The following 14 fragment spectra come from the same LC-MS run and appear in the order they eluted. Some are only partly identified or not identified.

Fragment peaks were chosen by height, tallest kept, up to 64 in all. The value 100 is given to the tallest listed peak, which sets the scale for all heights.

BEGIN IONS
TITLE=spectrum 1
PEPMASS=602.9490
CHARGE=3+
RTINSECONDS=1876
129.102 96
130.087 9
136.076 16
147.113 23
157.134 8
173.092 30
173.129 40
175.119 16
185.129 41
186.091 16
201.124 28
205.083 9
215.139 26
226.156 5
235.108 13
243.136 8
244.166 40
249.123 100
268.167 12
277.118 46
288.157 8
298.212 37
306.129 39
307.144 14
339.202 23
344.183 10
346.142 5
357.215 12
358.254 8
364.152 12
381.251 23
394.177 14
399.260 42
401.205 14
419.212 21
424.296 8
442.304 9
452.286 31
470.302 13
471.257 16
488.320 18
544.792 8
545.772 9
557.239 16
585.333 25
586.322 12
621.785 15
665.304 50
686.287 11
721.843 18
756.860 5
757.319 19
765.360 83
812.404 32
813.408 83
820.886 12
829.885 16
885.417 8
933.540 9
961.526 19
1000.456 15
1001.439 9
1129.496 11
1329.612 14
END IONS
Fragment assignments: 147.11 is y1 | 307.14 is y2 | 394.18 is y3 | 557.24 is y4 | 686.29 is y5 | 757.32 is y6 | 885.42 is y7 | 1000.46 is y8 | 1129.50 is y9 | 621.79 is y10(2+) | 1329.61 is y11 | 665.30 is y11(2+) | 721.84 is y12(2+) | 765.36 is y13(2+) | 829.89 is y14(2+) | 277.12 is b2 | 364.15 is b3 | 129.10 is y1-H2O | 130.09 is y1-NH3 | 756.86 is y13-NH3(2+) | 820.89 is y14-H2O(2+) | 346.14 is b3-H2O | 249.12 is a2 | 288.16 is SLS internal | 136.08 is imm. Y
Leading candidate: FESLSLEDKAEYSC(cam)K via the M+1 peak, firm
Mods: carbamidomethylation on C14

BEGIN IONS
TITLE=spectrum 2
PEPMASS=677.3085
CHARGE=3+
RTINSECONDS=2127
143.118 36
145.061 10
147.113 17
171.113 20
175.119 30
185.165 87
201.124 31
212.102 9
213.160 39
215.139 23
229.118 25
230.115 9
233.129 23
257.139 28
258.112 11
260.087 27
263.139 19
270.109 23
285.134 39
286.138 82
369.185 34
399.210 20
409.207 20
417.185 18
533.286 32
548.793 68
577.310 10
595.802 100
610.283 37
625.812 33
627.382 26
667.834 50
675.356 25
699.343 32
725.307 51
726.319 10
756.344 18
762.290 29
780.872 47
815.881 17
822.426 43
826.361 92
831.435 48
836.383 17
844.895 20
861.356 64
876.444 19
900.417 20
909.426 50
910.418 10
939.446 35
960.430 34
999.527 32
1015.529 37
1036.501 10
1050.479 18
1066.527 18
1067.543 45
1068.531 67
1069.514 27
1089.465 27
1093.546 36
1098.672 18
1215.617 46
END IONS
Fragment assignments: 147.11 is y1 | 409.21 is y3 | 610.28 is y5 | 725.31 is y6 | 826.36 is y7 | 939.45 is y8 | 145.06 is b2 | 260.09 is b3 | 762.29 is b8 | 861.36 is b9 | 960.43 is b10 | 1089.47 is b11 | 1050.48 is y9-H2O
Leading candidate: SGDSDGKDVVELTDSNFDK via the M+2 peak, firm
Mods: none

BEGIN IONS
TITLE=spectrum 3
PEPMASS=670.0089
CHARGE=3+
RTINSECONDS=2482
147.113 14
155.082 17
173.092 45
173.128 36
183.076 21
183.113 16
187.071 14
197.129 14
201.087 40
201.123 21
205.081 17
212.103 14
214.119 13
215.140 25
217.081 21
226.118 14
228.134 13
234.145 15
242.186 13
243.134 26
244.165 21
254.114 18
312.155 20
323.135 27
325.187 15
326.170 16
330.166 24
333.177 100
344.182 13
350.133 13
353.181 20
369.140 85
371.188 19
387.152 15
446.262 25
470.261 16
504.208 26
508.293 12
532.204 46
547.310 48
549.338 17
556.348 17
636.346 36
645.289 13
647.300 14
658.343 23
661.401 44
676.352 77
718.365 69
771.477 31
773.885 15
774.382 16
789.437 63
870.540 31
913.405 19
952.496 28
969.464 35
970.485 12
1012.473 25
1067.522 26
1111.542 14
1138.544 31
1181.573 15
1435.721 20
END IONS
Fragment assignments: 147.11 is y1 | 234.15 is y2 | 647.30 is y5 | 913.41 is y7 | 1012.47 is y8 | 1111.54 is y9 | 1435.72 is y12 | 718.37 is y12(2+) | 201.12 is b2 | 330.17 is b3 | 773.89 is y13-H2O(2+) | 183.11 is b2-H2O | 312.16 is b3-H2O | 173.13 is a2 | 325.19 is PNL internal | 774.38 is y13-H2O(2+)+i
Leading candidate: ISELEPNLVVHESYYSK via the M+1 peak, firm
Mods: none

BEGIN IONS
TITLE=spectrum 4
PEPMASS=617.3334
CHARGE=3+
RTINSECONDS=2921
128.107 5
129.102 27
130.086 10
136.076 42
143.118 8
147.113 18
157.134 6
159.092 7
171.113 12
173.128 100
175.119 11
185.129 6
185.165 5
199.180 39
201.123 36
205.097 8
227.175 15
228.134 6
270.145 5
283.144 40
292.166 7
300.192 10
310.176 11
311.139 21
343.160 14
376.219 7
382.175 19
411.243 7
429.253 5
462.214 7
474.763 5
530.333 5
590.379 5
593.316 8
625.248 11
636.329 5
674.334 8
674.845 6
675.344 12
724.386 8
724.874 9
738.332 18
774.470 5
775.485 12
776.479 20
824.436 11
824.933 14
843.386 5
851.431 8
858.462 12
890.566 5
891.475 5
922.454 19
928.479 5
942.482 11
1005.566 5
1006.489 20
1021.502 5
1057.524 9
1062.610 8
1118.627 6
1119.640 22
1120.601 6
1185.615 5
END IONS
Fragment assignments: 147.11 is y1 | 310.18 is y2 | 928.48 is y8 | 1057.52 is y9 | 1185.62 is y10 | 593.32 is y10(2+) | 674.85 is y11(2+) | 724.39 is y12(2+) | 824.44 is y14(2+) | 201.12 is b2 | 851.43 is b15(2+) | 129.10 is y1-H2O | 130.09 is y1-NH3 | 292.17 is y2-H2O | 270.15 is b3-H2O | 173.13 is a2 | 300.19 is SIV internal | 136.08 is imm. Y | 675.34 is y11(2+)+i | 824.93 is y14(2+)+i
Leading candidate: SISIVYKEEGFTALYK via the M+2 peak, firm
Mods: none

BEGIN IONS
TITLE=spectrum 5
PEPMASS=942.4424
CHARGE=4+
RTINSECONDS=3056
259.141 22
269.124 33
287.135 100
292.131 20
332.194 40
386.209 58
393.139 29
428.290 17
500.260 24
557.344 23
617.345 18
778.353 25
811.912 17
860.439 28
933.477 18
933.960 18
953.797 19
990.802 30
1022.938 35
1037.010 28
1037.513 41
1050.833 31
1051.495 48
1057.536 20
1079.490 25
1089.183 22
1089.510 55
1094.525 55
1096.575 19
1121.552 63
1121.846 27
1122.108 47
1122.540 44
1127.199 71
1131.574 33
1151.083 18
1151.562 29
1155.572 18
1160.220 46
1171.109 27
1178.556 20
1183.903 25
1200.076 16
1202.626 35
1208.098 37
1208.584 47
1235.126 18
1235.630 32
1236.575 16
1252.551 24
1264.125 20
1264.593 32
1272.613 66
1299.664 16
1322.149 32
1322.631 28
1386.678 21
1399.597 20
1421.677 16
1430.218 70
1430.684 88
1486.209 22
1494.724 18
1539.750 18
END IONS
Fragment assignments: 332.19 is y3 | 617.35 is y5 | 860.44 is y7 | 1131.57 is y10 | 1202.63 is y11 | 1539.75 is y14 | 1037.01 is y18(2+) | 1094.53 is y19(2+) | 1151.08 is y20(2+) | 1208.10 is y21(2+) | 1272.61 is y22(2+) | 1322.15 is y23(2+) | 1386.68 is y24(2+) | 1430.22 is y25(2+) | 953.80 is y25(3+) | 1050.83 is y27(3+) | 1089.18 is y28(3+) | 1127.20 is y29(3+) | 1160.22 is y30(3+) | 1183.90 is y31(3+) | 287.14 is b3 | 386.21 is b4 | 500.26 is b5 | 778.35 is b7 | 1057.54 is y9-NH3 | 1264.13 is y22-NH3(2+) | 1421.68 is y25-NH3(2+) | 269.12 is b3-H2O | 259.14 is a3 | 292.13 is YQ internal | 1037.51 is y18(2+)+i | 1089.51 is y28(3+)+i
Leading candidate: NTAVNDYQSEVENIDYQNKEHAAGTINEWVGQK via the M+2 peak, good
Mods: none

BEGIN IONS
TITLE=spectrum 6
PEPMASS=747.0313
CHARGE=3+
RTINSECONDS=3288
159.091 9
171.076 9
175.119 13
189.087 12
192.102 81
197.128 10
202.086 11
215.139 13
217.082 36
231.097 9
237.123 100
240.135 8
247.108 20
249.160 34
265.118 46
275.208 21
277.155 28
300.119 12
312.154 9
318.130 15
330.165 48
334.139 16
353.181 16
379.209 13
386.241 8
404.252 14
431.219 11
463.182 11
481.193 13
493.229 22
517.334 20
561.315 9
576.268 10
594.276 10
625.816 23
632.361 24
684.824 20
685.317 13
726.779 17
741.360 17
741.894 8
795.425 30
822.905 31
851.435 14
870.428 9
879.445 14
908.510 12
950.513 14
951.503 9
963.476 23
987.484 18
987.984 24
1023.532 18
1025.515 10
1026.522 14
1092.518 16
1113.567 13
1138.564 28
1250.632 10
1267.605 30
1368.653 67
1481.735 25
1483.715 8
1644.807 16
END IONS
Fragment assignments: 275.21 is y2 | 404.25 is y3 | 517.33 is y4 | 632.36 is y5 | 795.43 is y6 | 908.51 is y7 | 1023.53 is y8 | 1138.56 is y9 | 1267.61 is y10 | 1368.65 is y11 | 684.82 is y11(2+) | 1481.74 is y12 | 1644.81 is y13 | 822.91 is y13(2+) | 879.45 is y14(2+) | 987.48 is y16(2+) | 265.12 is b2 | 481.19 is b4 | 594.28 is b5 | 870.43 is b7 | 386.24 is y3-H2O | 247.11 is b2-H2O | 334.14 is b3-H2O | 463.18 is b4-H2O | 576.27 is b5-H2O | 237.12 is a2 | 171.08 is TS-H2O internal | 189.09 is TS internal | 197.13 is LT-H2O internal | 215.14 is LT internal | 217.08 is SE internal | 231.10 is TE internal | 249.16 is IY-CO internal | 277.16 is IY internal | 300.12 is TSE-H2O internal | 312.15 is SEI-H2O internal | 318.13 is TSE internal | 330.17 is SEI internal | 493.23 is SEIY internal | 987.98 is y16(2+)+i
Leading candidate: YTSEIYLTEDDLYDIEKK via the M+1 peak, firm
Mods: none

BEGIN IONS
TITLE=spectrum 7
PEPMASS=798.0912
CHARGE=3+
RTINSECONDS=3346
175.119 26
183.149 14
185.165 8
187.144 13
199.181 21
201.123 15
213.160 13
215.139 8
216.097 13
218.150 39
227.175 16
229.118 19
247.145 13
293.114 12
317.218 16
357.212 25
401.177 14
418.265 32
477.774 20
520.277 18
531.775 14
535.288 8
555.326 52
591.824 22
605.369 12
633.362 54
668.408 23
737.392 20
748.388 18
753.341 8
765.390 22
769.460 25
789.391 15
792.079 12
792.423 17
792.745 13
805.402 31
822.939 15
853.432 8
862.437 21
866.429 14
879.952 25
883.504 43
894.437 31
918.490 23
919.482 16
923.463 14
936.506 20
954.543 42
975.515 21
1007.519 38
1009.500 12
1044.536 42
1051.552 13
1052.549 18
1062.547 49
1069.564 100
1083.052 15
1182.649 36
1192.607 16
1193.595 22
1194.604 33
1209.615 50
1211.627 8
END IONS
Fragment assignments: 218.15 is y2 | 317.22 is y3 | 418.27 is y4 | 555.33 is y5 | 668.41 is y6 | 769.46 is y7 | 883.50 is y8 | 954.54 is y9 | 477.77 is y9(2+) | 1069.56 is y10 | 535.29 is y10(2+) | 1182.65 is y11 | 591.82 is y11(2+) | 737.39 is y14(2+) | 879.95 is y17(2+) | 936.51 is y18(2+) | 357.21 is b3 | 520.28 is b4 | 633.36 is b5 | 748.39 is b6 | 805.40 is b7 | 918.49 is b8 | 975.52 is b9 | 1062.55 is b10 | 531.78 is b10(2+) | 1209.62 is b11 | 862.44 is b16(2+) | 201.12 is y2-NH3 | 1051.55 is y10-H2O | 1052.55 is y10-NH3 | 1009.50 is y19-NH3(2+) | 1044.54 is b10-H2O | 1192.61 is b11-NH3 | 853.43 is b16-H2O(2+) | 605.37 is a5 | 792.08 is p-NH3(3+) | 187.14 is TI-CO internal | 215.14 is TI internal | 216.10 is NT internal | 229.12 is VE internal | 293.11 is EY internal
Leading candidate: KVEYIN(deam)GLGSFLDANTIHTVAK via the M+1 peak, good
Mods: deamidation on N6

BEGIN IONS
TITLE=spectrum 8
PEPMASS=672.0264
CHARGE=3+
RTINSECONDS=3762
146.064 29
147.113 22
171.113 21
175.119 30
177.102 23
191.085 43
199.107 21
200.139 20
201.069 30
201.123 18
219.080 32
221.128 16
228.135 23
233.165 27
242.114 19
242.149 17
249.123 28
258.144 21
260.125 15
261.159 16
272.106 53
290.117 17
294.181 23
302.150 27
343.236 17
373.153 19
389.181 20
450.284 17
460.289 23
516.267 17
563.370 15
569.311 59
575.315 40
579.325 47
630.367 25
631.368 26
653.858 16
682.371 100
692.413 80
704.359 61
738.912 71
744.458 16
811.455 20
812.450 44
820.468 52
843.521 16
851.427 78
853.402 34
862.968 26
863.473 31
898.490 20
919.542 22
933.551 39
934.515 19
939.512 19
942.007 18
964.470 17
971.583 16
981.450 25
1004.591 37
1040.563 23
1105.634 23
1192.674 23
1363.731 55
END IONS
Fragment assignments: 147.11 is y1 | 294.18 is y2 | 853.40 is y7 | 981.45 is y8 | 579.33 is b5 | 692.41 is b6 | 919.54 is b8
Leading candidate: HVLTQILNIQEDSEVFK via the M+1 peak, fair

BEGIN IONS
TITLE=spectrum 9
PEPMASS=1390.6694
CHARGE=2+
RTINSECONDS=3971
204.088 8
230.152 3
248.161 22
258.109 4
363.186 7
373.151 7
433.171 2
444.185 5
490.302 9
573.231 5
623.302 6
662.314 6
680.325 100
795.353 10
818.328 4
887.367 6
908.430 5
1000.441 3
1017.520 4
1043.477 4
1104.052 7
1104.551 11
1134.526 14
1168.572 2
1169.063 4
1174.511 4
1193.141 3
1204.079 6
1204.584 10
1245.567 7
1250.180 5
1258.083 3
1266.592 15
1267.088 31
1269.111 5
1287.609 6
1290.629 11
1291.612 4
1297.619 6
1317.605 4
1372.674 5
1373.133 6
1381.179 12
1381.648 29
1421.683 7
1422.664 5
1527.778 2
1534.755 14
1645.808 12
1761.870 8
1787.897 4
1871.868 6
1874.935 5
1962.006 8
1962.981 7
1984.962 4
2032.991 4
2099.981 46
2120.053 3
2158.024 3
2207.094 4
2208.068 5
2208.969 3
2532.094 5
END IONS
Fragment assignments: 248.16 is y2 | 363.19 is y3 | 623.30 is y5 | 680.33 is y6 | 795.35 is y7 | 908.43 is y8 | 1134.53 is y10 | 1290.63 is y11 | 1421.68 is y12 | 1534.76 is y13 | 1761.87 is y15 | 1874.94 is y16 | 1962.01 is y17 | 2120.05 is y19 | 2207.09 is y20 | 1104.05 is y20(2+) | 1168.57 is y21(2+) | 1204.08 is y22(2+) | 373.15 is b3 | 444.19 is b4 | 573.23 is b5 | 818.33 is b8 | 1245.57 is b12 | 1645.81 is b15 | 1871.87 is b17 | 1984.96 is b18 | 2099.98 is b19 | 1266.59 is b23(2+) | 230.15 is y2-H2O | 662.31 is y6-H2O | 887.37 is b9-H2O | 1000.44 is b10-H2O | 1258.08 is b23-NH3(2+) | 1381.18 is p-H2O(2+) | 1381.65 is p-NH3(2+) | 258.11 is GEA internal | 433.17 is DGPY internal | 1104.55 is y20(2+)+i | 1204.58 is y22(2+)+i | 1267.09 is b23(2+)+i
Leading candidate: WGEAESSASLNILMRPEIDGPYDTK via the M+1 peak, firm
Mods: none

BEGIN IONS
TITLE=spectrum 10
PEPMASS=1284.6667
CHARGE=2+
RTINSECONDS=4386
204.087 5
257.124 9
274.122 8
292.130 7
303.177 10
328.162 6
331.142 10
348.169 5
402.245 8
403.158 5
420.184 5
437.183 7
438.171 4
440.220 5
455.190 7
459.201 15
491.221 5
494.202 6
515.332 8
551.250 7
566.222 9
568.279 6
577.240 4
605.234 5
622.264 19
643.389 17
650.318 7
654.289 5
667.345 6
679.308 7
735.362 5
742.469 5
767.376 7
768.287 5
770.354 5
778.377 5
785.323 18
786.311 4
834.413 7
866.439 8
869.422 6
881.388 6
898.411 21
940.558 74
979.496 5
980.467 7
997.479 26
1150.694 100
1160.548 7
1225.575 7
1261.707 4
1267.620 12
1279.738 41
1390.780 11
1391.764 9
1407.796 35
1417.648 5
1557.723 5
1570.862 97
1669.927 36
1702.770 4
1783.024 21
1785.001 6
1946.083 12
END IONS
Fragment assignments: 303.18 is y2 | 402.25 is y3 | 515.33 is y4 | 643.39 is y5 | 940.56 is y8 | 1150.69 is y10 | 1279.74 is y11 | 1407.80 is y12 | 1570.86 is y13 | 1669.93 is y14 | 1783.02 is y15 | 1946.08 is y16 | 331.14 is b3 | 459.20 is b4 | 622.26 is b5 | 785.32 is b6 | 898.41 is b7 | 997.48 is b8 | 1160.55 is b9 | 1417.65 is b11 | 1390.78 is y12-NH3 | 605.23 is b5-NH3 | 881.39 is b7-NH3 | 980.47 is b8-NH3 | 257.12 is QQ internal | 292.13 is QY internal | 328.16 is AQQ internal | 440.22 is YYL internal | 455.19 is QYY internal | 568.28 is QYYL internal
Leading candidate: MAQQYYLVYQEPIPTVQLVQR via the M+1 peak, firm
Mods: none

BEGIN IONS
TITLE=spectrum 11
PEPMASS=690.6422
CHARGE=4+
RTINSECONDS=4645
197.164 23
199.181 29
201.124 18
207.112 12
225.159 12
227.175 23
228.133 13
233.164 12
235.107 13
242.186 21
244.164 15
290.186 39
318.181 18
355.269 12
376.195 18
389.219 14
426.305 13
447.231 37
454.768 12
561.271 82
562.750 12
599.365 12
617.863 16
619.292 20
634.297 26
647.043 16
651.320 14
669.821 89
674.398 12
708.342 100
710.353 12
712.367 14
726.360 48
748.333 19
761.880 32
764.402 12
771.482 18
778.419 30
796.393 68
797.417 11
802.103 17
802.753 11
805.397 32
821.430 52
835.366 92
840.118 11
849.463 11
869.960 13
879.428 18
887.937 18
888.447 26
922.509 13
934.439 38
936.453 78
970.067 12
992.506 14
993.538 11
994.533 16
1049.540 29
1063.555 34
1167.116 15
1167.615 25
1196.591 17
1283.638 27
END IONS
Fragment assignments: 376.20 is y3 | 447.23 is y4 | 561.27 is y5 | 708.34 is y6 | 821.43 is y7 | 936.45 is y8 | 1049.54 is y9 | 1196.59 is y10 | 1283.64 is y11 | 994.53 is y17(2+) | 1167.12 is y20(2+) | 778.42 is y20(3+) | 802.10 is y21(3+) | 242.19 is b2 | 355.27 is b3 | 426.31 is b4 | 771.48 is b7 | 454.77 is b8(2+) | 617.86 is b11(2+) | 674.40 is b12(2+) | 225.16 is b2-NH3 | 1167.62 is y20(2+)+i
Leading candidate: KLIAPTFHLNVLKSFIDLFNANSR via the M+1 peak, good
Mods: none

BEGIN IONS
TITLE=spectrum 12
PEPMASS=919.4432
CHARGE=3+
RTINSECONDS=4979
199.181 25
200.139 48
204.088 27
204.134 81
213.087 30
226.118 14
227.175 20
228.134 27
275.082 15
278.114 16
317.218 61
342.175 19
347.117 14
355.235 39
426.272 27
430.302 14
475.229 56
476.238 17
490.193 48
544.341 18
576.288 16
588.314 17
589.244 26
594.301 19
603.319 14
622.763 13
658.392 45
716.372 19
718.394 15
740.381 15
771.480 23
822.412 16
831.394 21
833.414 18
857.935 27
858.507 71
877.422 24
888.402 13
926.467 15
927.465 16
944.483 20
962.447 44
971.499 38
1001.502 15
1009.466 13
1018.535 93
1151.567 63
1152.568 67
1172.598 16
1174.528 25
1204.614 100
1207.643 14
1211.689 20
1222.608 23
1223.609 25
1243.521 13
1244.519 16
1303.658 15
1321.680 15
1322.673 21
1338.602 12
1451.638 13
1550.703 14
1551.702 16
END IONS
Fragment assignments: 204.13 is y2 | 317.22 is y3 | 430.30 is y4 | 544.34 is y5 | 658.39 is y6 | 771.48 is y7 | 858.51 is y8 | 1018.54 is y9 | 1204.61 is y10 | 227.18 is b2 | 355.24 is b3 | 426.27 is b4 | 962.45 is b8 | 1174.53 is b10 | 1451.64 is b12 | 1550.70 is b13 | 1001.50 is y9-NH3 | 594.30 is y10-NH3(2+) | 199.18 is a2 | 200.14 is IN-CO internal | 213.09 is PD internal | 228.13 is IN internal | 278.11 is YN internal | 342.18 is INN internal | 347.12 is WC(cam) internal | 490.19 is PDYN internal | 1551.70 is b13+i
Leading candidate: LLQAYEDEPDYNVWC(cam)SINNILGK via the M+2 peak, firm
Mods: carbamidomethylation on C15

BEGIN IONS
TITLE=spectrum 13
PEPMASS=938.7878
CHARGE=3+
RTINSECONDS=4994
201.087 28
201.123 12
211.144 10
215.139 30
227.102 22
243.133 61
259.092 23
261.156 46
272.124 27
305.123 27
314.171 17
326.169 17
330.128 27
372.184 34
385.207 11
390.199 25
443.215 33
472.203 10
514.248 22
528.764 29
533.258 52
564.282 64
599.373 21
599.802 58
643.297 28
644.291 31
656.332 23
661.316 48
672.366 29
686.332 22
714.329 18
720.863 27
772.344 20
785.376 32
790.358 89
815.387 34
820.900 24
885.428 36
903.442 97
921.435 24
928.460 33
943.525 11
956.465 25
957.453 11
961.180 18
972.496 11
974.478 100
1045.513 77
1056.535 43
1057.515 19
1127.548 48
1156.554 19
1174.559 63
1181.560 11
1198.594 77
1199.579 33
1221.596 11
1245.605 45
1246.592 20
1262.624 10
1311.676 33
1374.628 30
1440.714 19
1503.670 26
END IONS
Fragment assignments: 261.16 is y2 | 390.20 is y3 | 533.26 is y4 | 661.32 is y5 | 790.36 is y6 | 903.44 is y7 | 974.48 is y8 | 1045.51 is y9 | 1174.56 is y10 | 1245.61 is y11 | 1374.63 is y12 | 1503.67 is y13 | 243.13 is b2 | 314.17 is b3 | 443.22 is b4 | 686.33 is b6 | 815.39 is b7 | 928.46 is b8 | 1056.54 is b9 | 528.76 is b9(2+) | 1127.55 is b10 | 564.28 is b10(2+) | 1198.59 is b11 | 599.80 is b11(2+) | 1311.68 is b12 | 656.33 is b12(2+) | 1440.71 is b13 | 720.86 is b13(2+) | 785.38 is b14(2+) | 820.90 is b15(2+) | 885.43 is b16(2+) | 956.47 is b18(2+) | 372.18 is y3-H2O | 643.30 is y5-H2O | 644.29 is y5-NH3 | 772.34 is y6-H2O | 957.45 is y8-NH3 | 514.25 is y9-H2O(2+) | 1156.55 is y10-H2O | 1181.56 is b11-NH3 | 215.14 is a2 | 201.09 is EA internal | 259.09 is EE internal | 272.12 is QE(me) internal | 330.13 is EAE internal | 385.21 is AALE internal
Leading candidate: LEAEKDELQAALEEAEAALEQE(me)ENK, good
Mods: methylation on E22
Mass error: -1.4 ppm

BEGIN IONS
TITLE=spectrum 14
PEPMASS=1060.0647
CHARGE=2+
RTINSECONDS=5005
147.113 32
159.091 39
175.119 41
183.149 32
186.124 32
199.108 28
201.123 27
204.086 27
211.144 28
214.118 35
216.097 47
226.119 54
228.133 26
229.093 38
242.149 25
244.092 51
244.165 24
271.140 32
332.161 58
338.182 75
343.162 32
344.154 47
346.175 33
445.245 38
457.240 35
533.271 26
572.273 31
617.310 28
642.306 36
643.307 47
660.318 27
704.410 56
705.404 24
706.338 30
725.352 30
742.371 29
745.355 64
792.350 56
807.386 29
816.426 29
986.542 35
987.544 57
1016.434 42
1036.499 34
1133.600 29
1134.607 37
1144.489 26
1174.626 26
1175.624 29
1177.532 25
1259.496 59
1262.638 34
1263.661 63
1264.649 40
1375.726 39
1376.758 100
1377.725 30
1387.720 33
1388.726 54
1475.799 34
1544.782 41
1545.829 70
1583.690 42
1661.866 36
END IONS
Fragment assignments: 147.11 is y1 | 986.54 is y9 | 1133.60 is y10 | 1262.64 is y11 | 1375.73 is y12 | 1545.83 is y14 | 216.10 is b2 | 344.15 is b3 | 457.24 is b4 | 572.27 is b5 | 643.31 is b6 | 742.37 is b7 | 725.35 is b7-NH3 | 343.16 is DNL internal | 987.54 is y9+i | 1134.61 is y10+i
Leading candidate: NTQLDAVIEFGIDDNLLVK via the M+2 peak, good; NTQLDAVIEFGIDDN(deam)LLVK via the M+1 peak, speculative
Mods: none

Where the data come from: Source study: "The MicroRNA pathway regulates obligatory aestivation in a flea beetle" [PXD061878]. Species sampled: Psylliodes chrysocephalus. Conditions of this sample: material: whole body, adult females (pool of 4). The protein sample was treated with trypsin for digestion. Instrument and fragmentation method: Q Exactive, HCD.